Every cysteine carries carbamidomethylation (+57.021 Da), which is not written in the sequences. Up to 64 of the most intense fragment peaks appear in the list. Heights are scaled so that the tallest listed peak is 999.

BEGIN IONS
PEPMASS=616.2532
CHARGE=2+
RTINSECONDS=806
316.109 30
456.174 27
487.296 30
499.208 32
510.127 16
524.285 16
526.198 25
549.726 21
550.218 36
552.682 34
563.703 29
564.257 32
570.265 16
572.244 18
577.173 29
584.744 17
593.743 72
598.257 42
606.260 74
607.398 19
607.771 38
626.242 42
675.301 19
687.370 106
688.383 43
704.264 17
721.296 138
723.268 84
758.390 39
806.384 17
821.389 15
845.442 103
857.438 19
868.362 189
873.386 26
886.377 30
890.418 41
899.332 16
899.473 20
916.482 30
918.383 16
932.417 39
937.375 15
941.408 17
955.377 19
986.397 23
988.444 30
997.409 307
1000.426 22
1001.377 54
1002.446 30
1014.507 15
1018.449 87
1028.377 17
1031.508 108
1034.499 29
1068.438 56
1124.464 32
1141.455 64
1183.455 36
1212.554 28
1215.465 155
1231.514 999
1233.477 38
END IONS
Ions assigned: y7 721.296 | y8 868.362 | y9 997.409 | y9++ 499.208 | y10 1068.438 | b5 626.242 | b8 899.332 | b9 1028.377 | y7-NH3 704.264
Leading candidate: YAEFDESGEGK - 99%
Formula: C53H74N12O22; Calculated monoisotopic mass: 1230.5041 Da; Share of listed intensity explained: 21%; Backbone bonds with an ion: 7 of 10; Protein match: Mitochondrial chaperone BCS1 (PDIGIT_LOCUS13510, A0A9W4URX3); Position in protein: 418-428; Organism: Periconia digitata; Order taken from the database: E6-G8, G10-K11

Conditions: Biological source: Periconia digitata. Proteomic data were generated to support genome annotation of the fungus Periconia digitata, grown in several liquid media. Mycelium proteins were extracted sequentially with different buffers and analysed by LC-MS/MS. Proteolysis was carried out with trypsin. The measurements were made on timsTOF Pro.